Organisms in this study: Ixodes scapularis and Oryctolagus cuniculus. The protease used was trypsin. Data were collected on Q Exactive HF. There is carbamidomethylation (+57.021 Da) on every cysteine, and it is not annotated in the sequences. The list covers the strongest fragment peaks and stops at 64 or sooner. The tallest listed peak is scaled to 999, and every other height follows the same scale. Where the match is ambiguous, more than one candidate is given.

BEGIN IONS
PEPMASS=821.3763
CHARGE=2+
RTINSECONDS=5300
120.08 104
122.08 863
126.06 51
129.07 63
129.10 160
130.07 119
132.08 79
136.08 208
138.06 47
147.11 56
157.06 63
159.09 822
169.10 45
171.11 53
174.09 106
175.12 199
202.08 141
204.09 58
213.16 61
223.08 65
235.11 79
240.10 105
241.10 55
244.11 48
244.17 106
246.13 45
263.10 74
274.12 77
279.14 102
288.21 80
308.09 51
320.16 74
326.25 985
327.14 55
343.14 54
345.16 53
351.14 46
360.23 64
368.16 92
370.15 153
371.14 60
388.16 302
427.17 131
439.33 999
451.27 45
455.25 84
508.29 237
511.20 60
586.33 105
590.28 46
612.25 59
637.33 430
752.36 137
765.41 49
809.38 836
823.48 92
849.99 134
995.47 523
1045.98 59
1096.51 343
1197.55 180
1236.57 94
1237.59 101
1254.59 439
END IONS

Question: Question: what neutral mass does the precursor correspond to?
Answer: 1640.738 Da, calculated as (m/z − 1.00728) × 2.

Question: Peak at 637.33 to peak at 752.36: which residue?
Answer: The two peaks differ by 115.03; this matches aspartate (D), residue mass 115.03.

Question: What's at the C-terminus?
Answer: The residue is arginine (R).

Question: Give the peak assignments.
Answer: imm Y 136.08, imm W 159.09, a2+ 174.09, y1+ 175.12, b2+ 202.08, int(WG) 244.11, int(SW-CO) 246.13, int(SW) 274.12, y2+ 288.21, int(WGT) 345.16, b3-H2O+ 370.15, b3-NH3+ 371.14, b3+ 388.16, b4-H2O+ 427.17, y3+ 451.27, y4+ 508.29, y10-H2O++ 590.28, y5+ 637.33, y6+ 752.36, y7+ 809.38, y8+ 995.47, y9+ 1096.51, y10+ 1197.55, y11-H2O+ 1236.57, y11+ 1254.59

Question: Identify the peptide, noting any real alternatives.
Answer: NSWGTTWGDEGYIR - high

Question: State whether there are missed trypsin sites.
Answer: Count: 0.

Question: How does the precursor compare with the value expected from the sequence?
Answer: theoretical_mz=821.3682; error=+9.8 ppm.